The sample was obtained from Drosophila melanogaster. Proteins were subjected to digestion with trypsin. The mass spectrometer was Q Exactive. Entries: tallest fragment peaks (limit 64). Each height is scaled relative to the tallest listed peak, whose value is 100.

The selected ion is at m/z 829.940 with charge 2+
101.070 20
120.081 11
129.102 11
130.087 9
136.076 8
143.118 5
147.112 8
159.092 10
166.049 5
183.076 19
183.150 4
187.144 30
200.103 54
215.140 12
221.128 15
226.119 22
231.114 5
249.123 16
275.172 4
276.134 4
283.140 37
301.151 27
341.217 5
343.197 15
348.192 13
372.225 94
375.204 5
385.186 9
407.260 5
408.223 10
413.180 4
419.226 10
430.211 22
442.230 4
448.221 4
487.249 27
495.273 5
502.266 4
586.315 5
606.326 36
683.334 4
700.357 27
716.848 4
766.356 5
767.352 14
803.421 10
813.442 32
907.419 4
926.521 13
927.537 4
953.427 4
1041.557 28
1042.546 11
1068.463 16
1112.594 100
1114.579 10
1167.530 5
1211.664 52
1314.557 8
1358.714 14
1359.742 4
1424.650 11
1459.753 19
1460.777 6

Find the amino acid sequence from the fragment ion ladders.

The precursor ion at m/z 829.940 carries charge 2+, so its neutral mass is 1657.865 Da.

y fragments, read from the C-terminus, starting with one water and one proton (19.018):
y1 147.112: +128.094 = K
y2 275.172: +128.060 = Q
y3 372.225: +97.053 = P
y4 487.249: +115.024 = D
y5 586.315: +99.066 = V
y6 700.357: +114.042 = N
y7 813.442: +113.085 = L/I
y8 926.521: +113.079 = L/I
y9 1041.557: +115.036 = D
y10 1112.594: +71.037 = A
y11 1211.664: +99.070 = V
y12 1358.714: +147.050 = F
y13 1459.753: +101.039 = T
Gap between the last y ion and the whole peptide (MH+): 199.12 = a mass that would fit A + K

b series | from N-terminus | start H+ (1.007):
b2 200.103: +199.096 = a mass that would fit A + Q
b3 301.151: +101.048 = T
b4 448.221: +147.070 = F

Together the steps give (199.096 Da)TFVADLLNVDPQK, with each open stretch written as its mass. Mass does not tell L from I, so L stands for either.

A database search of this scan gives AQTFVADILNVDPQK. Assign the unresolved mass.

AQ accounts for the 199.096 gap (calc. 199.096).
Total: 1657.868 Da calculated, 1657.865 Da from the precursor.

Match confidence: near certain
Fragment annotation:
1112.594 y10
372.225 y3
200.103 b2
1211.664 y11
283.140 b3-H2O
606.326 y11++
813.442 y7
1041.557 y9
487.249 y4
700.357 y6
301.151 b3
430.211 b4-H2O
226.119 PQ internal
101.070 imm. Q
183.076 b2-NH3
1459.753 y13
249.123 TF internal
221.128 TF-CO internal
1358.714 y12
926.521 y8
348.192 TFV internal
120.081 imm. F
129.102 y1-H2O
419.226 TFVA internal
130.087 y1-NH3
147.112 y1
341.217 ILN internal
586.315 y5
231.114 TF-H2O internal
683.334 y6-NH3
275.172 y2
442.230 LNVD internal
448.221 b4